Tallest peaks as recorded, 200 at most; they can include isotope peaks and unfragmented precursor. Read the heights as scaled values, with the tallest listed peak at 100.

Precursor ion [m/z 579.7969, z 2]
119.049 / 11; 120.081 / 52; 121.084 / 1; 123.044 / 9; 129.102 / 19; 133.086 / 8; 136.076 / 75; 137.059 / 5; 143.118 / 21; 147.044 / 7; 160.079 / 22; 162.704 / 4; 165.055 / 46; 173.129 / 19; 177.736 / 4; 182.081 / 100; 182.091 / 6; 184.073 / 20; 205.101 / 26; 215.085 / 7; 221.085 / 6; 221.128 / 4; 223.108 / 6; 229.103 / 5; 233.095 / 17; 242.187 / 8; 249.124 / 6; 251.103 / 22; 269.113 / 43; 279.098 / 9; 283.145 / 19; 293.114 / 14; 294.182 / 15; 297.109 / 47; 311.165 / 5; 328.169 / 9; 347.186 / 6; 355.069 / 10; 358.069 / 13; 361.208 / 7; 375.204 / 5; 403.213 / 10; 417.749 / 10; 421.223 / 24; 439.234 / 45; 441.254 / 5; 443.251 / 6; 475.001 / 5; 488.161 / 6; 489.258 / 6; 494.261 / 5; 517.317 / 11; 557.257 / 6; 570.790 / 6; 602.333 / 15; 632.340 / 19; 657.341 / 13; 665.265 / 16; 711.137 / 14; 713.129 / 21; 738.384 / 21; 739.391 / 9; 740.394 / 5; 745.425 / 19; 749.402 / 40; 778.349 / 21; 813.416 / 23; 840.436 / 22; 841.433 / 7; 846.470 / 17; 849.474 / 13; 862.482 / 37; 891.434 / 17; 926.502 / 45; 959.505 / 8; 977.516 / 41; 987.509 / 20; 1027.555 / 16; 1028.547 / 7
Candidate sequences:
- MTLKQFLDY, 99%
Mods: none
Calculated monoisotopic mass: 1157.5791 Da
Bond coverage: 7 of 8
Species: Homo sapiens
Ions assigned:
  182.081 y1
  136.076 Y immonium
  120.081 F immonium
  297.109 y2
  926.502 y7
  977.516 b8
  749.402 b6
  862.482 b7
  205.101 a2
  813.416 y6
  233.095 b2
  1027.555 y8
  602.333 b5
  517.317 internal LKQF
  328.169 b3-H2O
  279.098 y2-H2O
  242.187 internal LK
  959.505 b8-H2O
  215.085 b2-H2O
  489.258 b8^2
  570.790 prec-H2O^2
  557.257 y4
  375.204 b6^2
  121.084 F immonium isotope

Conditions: Taxon: Homo sapiens. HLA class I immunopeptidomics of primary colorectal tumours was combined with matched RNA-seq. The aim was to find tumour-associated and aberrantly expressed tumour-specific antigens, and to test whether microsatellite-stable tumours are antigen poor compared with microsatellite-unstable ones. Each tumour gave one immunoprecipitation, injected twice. Sample preparation did not include digestion with a protease. Which instrument? Orbitrap Ascend.